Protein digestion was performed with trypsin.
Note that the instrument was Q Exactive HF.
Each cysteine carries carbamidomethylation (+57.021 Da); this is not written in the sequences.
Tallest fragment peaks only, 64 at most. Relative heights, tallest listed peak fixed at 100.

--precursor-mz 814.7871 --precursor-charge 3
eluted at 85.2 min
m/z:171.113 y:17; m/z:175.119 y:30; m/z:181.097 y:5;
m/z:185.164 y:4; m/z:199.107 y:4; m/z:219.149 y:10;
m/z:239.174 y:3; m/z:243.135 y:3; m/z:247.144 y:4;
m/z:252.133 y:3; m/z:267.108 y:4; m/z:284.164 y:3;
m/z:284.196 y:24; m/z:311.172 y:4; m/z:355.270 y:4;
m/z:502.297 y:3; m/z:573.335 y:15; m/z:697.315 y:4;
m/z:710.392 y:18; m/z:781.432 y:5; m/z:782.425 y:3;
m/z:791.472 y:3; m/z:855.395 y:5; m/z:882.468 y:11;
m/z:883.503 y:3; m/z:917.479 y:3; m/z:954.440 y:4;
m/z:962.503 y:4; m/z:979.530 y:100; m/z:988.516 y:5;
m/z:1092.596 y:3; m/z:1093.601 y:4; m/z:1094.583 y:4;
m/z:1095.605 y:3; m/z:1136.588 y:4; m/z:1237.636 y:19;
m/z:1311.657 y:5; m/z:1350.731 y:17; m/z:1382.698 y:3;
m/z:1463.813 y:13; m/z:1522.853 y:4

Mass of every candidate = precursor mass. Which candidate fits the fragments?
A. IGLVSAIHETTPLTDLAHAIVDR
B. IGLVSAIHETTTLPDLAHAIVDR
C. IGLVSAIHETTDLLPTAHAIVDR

Pick C, IGLVSAIHETTDLLPTAHAIVDR.

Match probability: 0.99
Peak identities:
  979.53 y9+
  175.12 y1+
  284.20 b3+
  1237.64 b12+
  710.39 y6+
  1350.73 b13+
  171.11 b2+
  573.34 y5+
  1463.81 b14+
  882.47 y8+
  781.43 y7+
  181.10 int(PT-H2O)
  267.11 int(HE)
  962.50 y9-NH3+
  199.11 int(PT)
  502.30 y4+
  791.47 b8+
  243.14 y4-NH3++